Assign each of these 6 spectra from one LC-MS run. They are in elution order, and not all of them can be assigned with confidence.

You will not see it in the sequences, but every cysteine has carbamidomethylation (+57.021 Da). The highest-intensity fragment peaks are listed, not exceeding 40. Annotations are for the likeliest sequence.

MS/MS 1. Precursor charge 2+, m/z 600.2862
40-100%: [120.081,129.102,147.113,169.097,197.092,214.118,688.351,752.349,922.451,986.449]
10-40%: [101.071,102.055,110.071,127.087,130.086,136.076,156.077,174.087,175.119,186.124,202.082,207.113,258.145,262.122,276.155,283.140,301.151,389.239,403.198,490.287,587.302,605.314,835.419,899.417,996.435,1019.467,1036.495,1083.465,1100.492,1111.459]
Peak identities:
ion	m/z
b2	214.118
y8-CH4SO	922.451
y8	986.449
y6	752.349
y1	147.113
y1-H2O	129.102
b2-NH3	197.092
immonium F	120.081
y6-CH4SO	688.351
y9	1100.492
y7	899.417
y5	605.314
y9-CH4SO	1036.495
y1-NH3	130.086
a2	186.124
y7-CH4SO	835.419
y2-H2O	258.145
y2	276.155
internal NS	202.082
b3	301.151
y9-NH3	1083.465
y3	389.239
internal NS-CO	174.087
immonium E	102.055
y4	490.287
b3-H2O	283.140
y5-H2O	587.302
Sequence: VNSFM[+15.9949]S[+27.9949]TLEK
Assignment confidence: high, 85%
Other contenders: none in contention
Modified residues: oxidation on M5 and formylation on S6 | Theoretical neutral mass: 1198.5540 Da | Explained intensity: 78% | Bonds covered: 9 of 9 | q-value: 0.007

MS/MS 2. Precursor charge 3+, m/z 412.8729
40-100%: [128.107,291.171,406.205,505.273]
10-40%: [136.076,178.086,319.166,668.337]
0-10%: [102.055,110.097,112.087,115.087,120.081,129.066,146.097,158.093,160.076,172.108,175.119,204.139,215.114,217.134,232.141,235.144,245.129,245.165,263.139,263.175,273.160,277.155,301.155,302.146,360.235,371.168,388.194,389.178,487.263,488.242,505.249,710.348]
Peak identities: no ion series assigned
Sequence: unidentified

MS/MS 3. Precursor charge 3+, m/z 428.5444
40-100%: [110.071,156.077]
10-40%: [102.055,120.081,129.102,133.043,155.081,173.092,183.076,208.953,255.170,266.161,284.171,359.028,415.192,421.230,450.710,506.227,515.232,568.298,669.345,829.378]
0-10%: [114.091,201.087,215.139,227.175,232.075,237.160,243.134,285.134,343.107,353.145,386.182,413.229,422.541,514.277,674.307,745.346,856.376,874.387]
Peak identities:
ion	m/z
y1	156.077
immonium H	110.071
y2-H2O	266.161
y8-H2O++	506.227
immonium C(cam)	133.043
y7++	450.710
y6++	415.192
y5	669.345
internal EA-CO	173.092
y2	284.171
y3	421.230
immonium E	102.055
y4	568.298
b2	255.170
y6	829.378
y8++	515.232
immonium F	120.081
internal EA-H2O	183.076
internal LE-CO	215.139
internal TFHK	514.277
internal FH	285.134
internal TFH	386.182
internal AC	232.075
internal LE	243.134
a1	114.091
internal FHK	413.229
a2	227.175
precursor-H2O+++	422.541
b2-H2O	237.160
internal EA	201.087
Sequence: [+27.9949]-LLEACTFHKH
Assignment confidence: high, 85%
Other contenders: none in contention
Modified residues: formylation on the N-terminus | Theoretical neutral mass: 1282.6128 Da | Explained intensity: 84% | Bonds covered: 8 of 9 | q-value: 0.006

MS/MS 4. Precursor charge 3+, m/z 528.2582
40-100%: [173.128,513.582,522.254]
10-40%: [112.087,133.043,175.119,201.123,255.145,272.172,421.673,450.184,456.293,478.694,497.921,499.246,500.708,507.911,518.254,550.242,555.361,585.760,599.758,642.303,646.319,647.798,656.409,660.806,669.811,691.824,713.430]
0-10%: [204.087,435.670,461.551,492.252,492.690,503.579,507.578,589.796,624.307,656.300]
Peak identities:
ion	m/z
a2	173.128
precursor-H2O+++	522.254
y5	555.361
y2-NH3	255.145
y4	456.293
y1	175.119
y12++	691.824
immonium C(cam)	133.043
y13+++	499.246
y2	272.172
y6	656.409
y7	713.430
b2	201.123
immonium R-NH3	112.087
y12+++	461.551
Sequence: SLCTELQGTVAIPR and a calcium ion in place of two protons (+37.947 Da), position not fixed by the fragments
Assignment confidence: high, 90%
Other contenders: none in contention

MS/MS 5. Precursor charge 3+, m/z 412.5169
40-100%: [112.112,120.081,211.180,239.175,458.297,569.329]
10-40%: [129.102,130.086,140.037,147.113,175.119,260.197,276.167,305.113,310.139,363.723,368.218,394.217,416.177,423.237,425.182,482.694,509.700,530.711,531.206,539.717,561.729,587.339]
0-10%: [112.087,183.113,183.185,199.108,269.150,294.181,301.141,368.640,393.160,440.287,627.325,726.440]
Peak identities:
ion	m/z
immonium F	120.081
y1	175.119
y9++	561.729
y3	423.237
y2	276.167
immonium R-NH3	112.087
y5	627.325
Sequence: LNDIDGFFTR with a calcium ion in place of two protons (+37.947 Da); the site is not settled
Assignment confidence: moderate, 75%
Other contenders: none in contention

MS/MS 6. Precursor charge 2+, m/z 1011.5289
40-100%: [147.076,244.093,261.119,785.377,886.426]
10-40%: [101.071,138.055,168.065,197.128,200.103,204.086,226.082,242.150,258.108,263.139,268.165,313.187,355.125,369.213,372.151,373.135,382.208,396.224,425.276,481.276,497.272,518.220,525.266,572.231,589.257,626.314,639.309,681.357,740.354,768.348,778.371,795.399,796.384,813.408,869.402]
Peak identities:
ion	m/z
y7	785.377
y8	886.426
y2	261.119
y1	147.076
y2-NH3	244.093
internal QA	200.103
b2	242.150
internal PVAQE	525.266
internal PVAQ	396.224
y5	589.257
y3-H2O	372.151
y4	518.220
y8-NH3	869.402
y7-NH3	768.348
internal PVA	268.165
b5-H2O	481.276
immonium Q	101.071
b8-NH3	796.384
b8	813.408
internal PIIT	425.276
internal PV	197.128
internal PVAQEN	639.309
b4-H2O	382.208
internal TPVA	369.213
y5-NH3	572.231
b7-H2O	681.357
internal QE	258.108
b3	313.187
y3-NH3	373.135
b8-H2O	795.399
Sequence: IQASVAT[+27.9949]NPIITPVAQENQ
Assignment confidence: high, 85%
Other contenders: none in contention
Modified residues: formylation on T7 | Theoretical neutral mass: 2021.0429 Da | Explained intensity: 79% | Bonds covered: 9 of 18

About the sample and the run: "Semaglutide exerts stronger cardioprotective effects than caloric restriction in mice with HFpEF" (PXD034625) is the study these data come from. The sample was prepared from Mus musculus. Proteins from plasma digested with trypsin, peptides fractionated offline (Dionex Ultimate 3000), separated by Easy-nLC 1200 and measured on Orbitrap Exploris 480 or Q Exactive HF; DDA library runs, DIA for samples. The sample: material: blood plasma. The proteins had been digested by trypsin. For these spectra the fragmentation method was HCD.